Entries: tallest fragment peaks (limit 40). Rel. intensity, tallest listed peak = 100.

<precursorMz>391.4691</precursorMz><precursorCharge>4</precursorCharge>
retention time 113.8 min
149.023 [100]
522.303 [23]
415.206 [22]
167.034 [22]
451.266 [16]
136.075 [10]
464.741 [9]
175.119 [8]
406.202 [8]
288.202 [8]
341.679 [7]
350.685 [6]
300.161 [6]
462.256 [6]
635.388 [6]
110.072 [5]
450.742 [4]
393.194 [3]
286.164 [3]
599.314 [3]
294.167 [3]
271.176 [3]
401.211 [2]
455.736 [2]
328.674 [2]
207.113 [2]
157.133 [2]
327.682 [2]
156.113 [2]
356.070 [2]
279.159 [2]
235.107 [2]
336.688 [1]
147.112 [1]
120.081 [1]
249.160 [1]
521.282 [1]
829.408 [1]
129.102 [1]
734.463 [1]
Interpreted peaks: 175.12 (y(1) +R), 288.20 (y(2) +L), 451.27 (y(3) +Y), 522.30 (y(4) +A), 635.39 (y(5) +L), 294.17 (b(2) +RH), 462.26 (b(4) +PA), 599.31 (b(5) +H), 300.16 (b(5)++), 350.69 (b(6)++ +T), 829.41 (b(7) +E), 415.21 (b(7)++), 464.74 (b(8)++ +V), 521.28 (b(9)++ +L), 271.18 (y(2)-NH3), 341.68 (b(6)-H2O++), 406.20 (b(7)-H2O++), 455.74 (b(8)-H2O++), 207.11 (int. AY-CO), 235.11 (int. AY), 110.07 (imm(H)), 136.08 (imm(Y))
Leading candidate: RHPAHTEVLAYLR
How sure: 99%
Modified residues: none; Chemical formula: C70H111N23O18; Precursor mass error: -0.3 ppm; Share of listed intensity explained: 51%; Cleavages seen: 10 of 12; Measured neutral mass: 1561.847 Da; Residues the ladder does not order: R1-H2, P3-A4

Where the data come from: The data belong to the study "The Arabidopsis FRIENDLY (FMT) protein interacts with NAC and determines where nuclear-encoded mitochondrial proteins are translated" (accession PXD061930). Taxonomy: Arabidopsis thaliana. The study asks which proteins are near the Arabidopsis FRIENDLY (FMT) protein during translation, using TurboID proximity labelling. Seedlings expressing Turbo-FMT or the Turbo-YFP control were labelled with biotin, with or without prior cycloheximide to block translation. Biotinylated proteins were purified and identified by LC-MS/MS. Digest: trypsin. MS/MS acquired on Q Exactive Plus.